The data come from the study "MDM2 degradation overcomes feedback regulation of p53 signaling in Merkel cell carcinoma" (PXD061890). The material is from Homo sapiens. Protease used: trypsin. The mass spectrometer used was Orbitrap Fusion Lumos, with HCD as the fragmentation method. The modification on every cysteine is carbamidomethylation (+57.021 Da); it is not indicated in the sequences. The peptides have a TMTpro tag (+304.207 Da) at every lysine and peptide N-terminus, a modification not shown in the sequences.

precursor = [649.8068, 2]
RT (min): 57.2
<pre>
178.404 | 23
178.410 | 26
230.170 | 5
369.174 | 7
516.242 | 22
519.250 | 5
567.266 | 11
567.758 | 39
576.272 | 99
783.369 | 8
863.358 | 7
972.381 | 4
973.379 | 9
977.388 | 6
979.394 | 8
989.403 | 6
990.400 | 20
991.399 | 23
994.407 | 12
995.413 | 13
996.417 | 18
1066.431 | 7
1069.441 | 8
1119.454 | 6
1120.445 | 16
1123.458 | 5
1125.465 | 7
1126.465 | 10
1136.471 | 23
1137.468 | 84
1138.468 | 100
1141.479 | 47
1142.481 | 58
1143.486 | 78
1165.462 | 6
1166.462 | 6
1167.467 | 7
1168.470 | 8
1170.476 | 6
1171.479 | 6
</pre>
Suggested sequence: unassigned
Neutral mass: 1297.599 Da